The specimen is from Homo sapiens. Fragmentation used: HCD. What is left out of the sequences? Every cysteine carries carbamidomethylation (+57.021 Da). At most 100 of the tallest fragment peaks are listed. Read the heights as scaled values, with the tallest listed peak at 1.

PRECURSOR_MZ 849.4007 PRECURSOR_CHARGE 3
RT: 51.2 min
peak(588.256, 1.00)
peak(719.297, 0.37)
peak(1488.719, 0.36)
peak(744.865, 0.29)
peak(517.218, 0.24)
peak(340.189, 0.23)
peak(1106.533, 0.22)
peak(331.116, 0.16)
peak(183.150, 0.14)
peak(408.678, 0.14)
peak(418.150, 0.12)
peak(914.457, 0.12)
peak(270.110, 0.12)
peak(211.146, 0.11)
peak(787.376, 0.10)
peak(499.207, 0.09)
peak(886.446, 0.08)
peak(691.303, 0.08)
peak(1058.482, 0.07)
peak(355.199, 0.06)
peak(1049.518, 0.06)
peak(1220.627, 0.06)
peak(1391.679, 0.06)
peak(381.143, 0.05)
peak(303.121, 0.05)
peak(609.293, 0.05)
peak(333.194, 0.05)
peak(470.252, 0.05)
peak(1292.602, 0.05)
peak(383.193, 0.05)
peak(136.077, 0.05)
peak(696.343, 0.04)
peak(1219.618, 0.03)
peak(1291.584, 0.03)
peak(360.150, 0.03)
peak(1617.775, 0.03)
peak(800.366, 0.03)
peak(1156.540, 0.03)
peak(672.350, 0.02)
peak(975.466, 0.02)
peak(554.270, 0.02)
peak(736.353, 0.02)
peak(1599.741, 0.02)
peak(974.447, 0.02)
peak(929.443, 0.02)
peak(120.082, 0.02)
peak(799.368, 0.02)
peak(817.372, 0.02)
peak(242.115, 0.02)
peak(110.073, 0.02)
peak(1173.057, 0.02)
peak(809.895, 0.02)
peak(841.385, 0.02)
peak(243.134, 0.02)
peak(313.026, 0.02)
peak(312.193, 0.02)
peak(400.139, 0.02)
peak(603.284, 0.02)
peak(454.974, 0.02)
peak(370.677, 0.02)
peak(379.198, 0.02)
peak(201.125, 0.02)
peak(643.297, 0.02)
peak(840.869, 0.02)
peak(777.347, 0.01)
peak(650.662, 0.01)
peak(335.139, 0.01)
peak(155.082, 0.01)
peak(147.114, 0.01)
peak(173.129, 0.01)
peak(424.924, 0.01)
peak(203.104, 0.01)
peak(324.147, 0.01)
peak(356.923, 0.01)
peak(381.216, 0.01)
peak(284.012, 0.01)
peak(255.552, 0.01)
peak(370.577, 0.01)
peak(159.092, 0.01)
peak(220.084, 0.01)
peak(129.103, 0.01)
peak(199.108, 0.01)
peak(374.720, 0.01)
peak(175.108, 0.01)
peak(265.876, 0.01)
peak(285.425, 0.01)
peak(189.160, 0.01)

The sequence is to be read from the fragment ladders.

Since the precursor at m/z 849.4007 has charge 3+, its neutral mass is 2545.180 Da.

Take water plus a proton (19.018) as the start and read the y series from the C-terminus:
y1 147.114: +128.096 = K
y2 333.194: +186.080 = W
y3 470.252: +137.058 = H
y5 672.350: +202.098 = a mass that would fit T + T
y6 787.376: +115.026 = D
y7 886.446: +99.070 = V
y8 1049.518: +163.072 = Y
y9 1106.533: +57.015 = G
y10 1219.618: +113.085 = L/I
y12 1391.679: +172.061 = a gap (could be D + G, in either order)
y13 1488.719: +97.040 = P
y14 1617.775: +129.056 = E
Intact peptide (MH+) less the final y ion: 928.41 = residues not identified by this step

Beginning at a proton (1.007), read the b ions from the N-terminus:
b ion 418.150: +417.143 = residues not identified by this step
b ion 517.218: +99.068 = V
b ion 588.256: +71.038 = A
b ion 719.297: +131.041 = M
b ion 929.443: +210.146 = a gap (could be L/I + P, in either order)
b ion 1058.482: +129.039 = E

Result: [417.143 Da]VAM[210.146 Da]EP[172.061 Da]LGYVD[202.098 Da]HWK, incomplete where a mass is shown. L is written for L/I.

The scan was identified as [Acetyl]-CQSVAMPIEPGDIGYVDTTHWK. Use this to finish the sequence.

417.143 Da is [Acetyl]-C[Carbamidomethyl]QS, whose residues add up to 417.132.
210.146 Da is PI, whose residues add up to 210.137.
172.061 Da is GD, whose residues add up to 172.048.
202.098 Da is TT, whose residues add up to 202.095.
Total: 2545.162 Da calculated, 2545.180 Da from the precursor.

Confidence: confident
Ion assignments: {"110.073": "H immonium", "129.103": "y1-H2O", "136.077": "Y immonium", "147.114": "y1", "155.082": "PG internal", "159.092": "W immonium", "175.108": "TT-CO internal", "183.150": "PI-CO internal", "203.104": "TT internal", "211.146": "PI internal", "243.134": "IE internal", "270.110": "PGD internal", "324.147": "HW internal", "333.194": "y2", "340.189": "PIE internal", "383.193": "PGDI internal", "400.139": "b3-H2O", "418.150": "b3", "470.252": "y3", "499.207": "b4-H2O", "517.218": "b4", "554.270": "y4-NH3", "588.256": "b5", "603.284": "PGDIGY internal", "609.293": "PIEPGD internal", "672.350": "y5", "696.343": "y12++", "719.297": "b6", "736.353": "y13-NH3++", "744.865": "y13++", "787.376": "y6", "800.366": "y14-H2O++", "886.446": "y7", "914.457": "y16++", "929.443": "b8", "1049.518": "y8", "1058.482": "b9", "1106.533": "y9", "1219.618": "y10", "1391.679": "y12", "1488.719": "y13", "1599.741": "y14-H2O", "1617.775": "y14"}